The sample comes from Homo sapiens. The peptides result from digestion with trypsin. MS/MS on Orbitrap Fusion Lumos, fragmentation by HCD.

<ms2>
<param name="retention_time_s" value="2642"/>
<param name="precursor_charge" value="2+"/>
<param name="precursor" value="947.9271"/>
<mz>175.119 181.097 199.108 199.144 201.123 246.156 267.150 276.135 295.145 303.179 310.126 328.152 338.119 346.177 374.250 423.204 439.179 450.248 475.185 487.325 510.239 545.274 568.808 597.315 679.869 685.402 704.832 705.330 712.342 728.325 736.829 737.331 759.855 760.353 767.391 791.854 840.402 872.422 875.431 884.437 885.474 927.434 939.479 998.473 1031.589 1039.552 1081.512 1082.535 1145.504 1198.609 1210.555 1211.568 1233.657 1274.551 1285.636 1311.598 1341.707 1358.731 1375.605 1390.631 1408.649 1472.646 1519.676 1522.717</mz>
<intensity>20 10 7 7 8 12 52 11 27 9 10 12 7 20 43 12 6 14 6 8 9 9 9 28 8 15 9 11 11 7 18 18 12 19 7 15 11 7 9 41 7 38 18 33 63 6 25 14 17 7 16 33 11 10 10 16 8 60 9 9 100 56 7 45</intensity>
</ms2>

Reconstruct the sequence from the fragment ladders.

Precursor (2+) at m/z 947.9271: neutral mass 1893.840 Da.

y series read C-terminus first; origin at water plus a proton (19.018):
y1 175.119: +156.101 = R
y2 303.179: +128.060 = Q
y3 450.248: +147.069 = F
y4 597.315: +147.067 = F
y5 712.342: +115.027 = D
y6 840.402: +128.060 = Q
y7 927.434: +87.032 = S
y8 998.473: +71.039 = A
y9 1145.504: +147.031 = M(+15.99)
y10 1274.551: +129.047 = E
y11 1375.605: +101.054 = T
y12 1472.646: +97.041 = P
Beyond the last y ion, up to the whole peptide (MH+): 422.20 = a gap, left open

Take a proton (1.007) as the start and read the b series from the N-terminus:
b2 295.145: +294.138 = perhaps F + F
b3 423.204: +128.059 = Q

Together the steps give <294.138>QPTEM[+15.9949]ASQDFFQR, with each open stretch written as its mass.

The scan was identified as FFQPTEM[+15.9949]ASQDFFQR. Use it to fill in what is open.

294.138: FF, 294.137 by calculation
Its calculated mass is 1893.836 Da, and the precursor gives 1893.840.

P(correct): 99%
Fragment annotation: 175.12 y1; 303.18 y2; 450.25 y3; 597.32 y4; 712.34 y5; 840.40 y6; 927.43 y7; 998.47 y8; 1145.50 y9; 1274.55 y10; 1375.61 y11; 1472.65 y12; 736.83 y12^2; 295.15 b2; 423.20 b3; 1081.51 y9-CH4SO; 1210.56 y10-CH4SO; 1311.60 y11-CH4SO; 1408.65 y12-CH4SO; 704.83 y12-CH4SO^2; 791.85 y13-H2O^2; 267.15 a2; 328.15 internal PTE; 475.19 internal PTEM[+15.9949]; 705.33 y12-CH4SO^2+i; 737.33 y12^2+i